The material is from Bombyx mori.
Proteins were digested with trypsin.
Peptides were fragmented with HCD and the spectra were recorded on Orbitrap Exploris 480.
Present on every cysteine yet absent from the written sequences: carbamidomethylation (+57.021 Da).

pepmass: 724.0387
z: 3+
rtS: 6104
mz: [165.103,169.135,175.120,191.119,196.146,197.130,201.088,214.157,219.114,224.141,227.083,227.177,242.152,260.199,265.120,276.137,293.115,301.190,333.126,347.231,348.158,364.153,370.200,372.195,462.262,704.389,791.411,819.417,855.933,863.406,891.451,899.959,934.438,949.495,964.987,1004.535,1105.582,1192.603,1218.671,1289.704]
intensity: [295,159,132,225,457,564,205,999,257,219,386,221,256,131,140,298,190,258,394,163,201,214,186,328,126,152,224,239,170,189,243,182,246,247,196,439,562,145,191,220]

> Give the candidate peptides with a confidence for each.
QIFAEYEALTGKDIEDSIK
How sure: 99%

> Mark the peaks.
214.157	a2
1105.582	y10
1004.535	y9
372.195	b3-17
219.114	FA internal
242.152	b2
934.438	b8-18
891.451	y16(2+)
819.417	y7
191.119	FA-28 internal
791.411	y14(2+)
1289.704	y12
224.141	b2-18
364.153	AEY internal
201.088	AE internal
348.158	FAE internal
964.987	y17(2+)
1218.671	y11
293.115	EY internal
863.406	b7-18
855.933	y15(2+)
347.231	y3
704.389	y6
265.120	EY-28 internal
260.199	y2
462.262	y4

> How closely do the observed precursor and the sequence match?
Calculation gives m/z 724.0353, hence an error of +4.7 ppm.

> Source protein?
Annexin (692381, Q9NL61), residues 214 to 232 (shared; other genes: 2).

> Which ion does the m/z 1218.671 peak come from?
m/z 1218.671 is identified as y11, representing the last 11 residues (LTGKDIEDSIK), charge 1+.